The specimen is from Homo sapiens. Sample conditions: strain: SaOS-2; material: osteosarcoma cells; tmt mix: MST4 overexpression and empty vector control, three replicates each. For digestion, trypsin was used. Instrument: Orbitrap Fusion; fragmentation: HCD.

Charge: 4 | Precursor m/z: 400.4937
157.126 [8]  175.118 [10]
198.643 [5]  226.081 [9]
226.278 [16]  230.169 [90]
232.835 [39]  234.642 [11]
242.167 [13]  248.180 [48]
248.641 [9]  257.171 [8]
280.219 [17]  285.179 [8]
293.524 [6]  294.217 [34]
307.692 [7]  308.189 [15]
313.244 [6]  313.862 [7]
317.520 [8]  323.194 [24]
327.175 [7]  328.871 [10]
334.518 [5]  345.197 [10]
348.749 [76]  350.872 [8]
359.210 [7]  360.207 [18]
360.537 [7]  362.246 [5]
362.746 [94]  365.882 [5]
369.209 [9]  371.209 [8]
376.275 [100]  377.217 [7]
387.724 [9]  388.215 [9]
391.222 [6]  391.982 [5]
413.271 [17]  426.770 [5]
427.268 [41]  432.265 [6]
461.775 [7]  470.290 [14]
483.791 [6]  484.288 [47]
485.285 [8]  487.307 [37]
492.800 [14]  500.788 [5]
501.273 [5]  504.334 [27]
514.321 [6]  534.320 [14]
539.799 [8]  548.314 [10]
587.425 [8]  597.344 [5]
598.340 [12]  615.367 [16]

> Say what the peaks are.
- 376.275: y1
- 504.334: y2
- 587.425: b1
- 294.217: b1 2+
- 362.746: b2 2+
- 242.167: b2 3+
- 427.268: b3 2+
- 285.179: b3 3+
- 484.288: b4 2+
- 323.194: b4 3+
- 548.314: b5 2+
- 365.882: b5 3+
- 487.307: y2-NH3
- 615.367: y3-NH3
- 308.189: y3-NH3 2+
- 539.799: b5-NH3 2+
- 230.169: tag ion

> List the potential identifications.
[TMT6plex]-K[TMT6plex]HENQQK[TMT6plex]
Match confidence: 95%

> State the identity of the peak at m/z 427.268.
The signal at m/z 427.268 is annotated b3 2+: the first 3 residues (KHE), charge 2+.

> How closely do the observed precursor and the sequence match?
Theory gives m/z 400.4950; the error is then -3.2 ppm.

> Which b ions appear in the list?
b1, b2, b3, b4 and b5.

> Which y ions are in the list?
y1 and y2.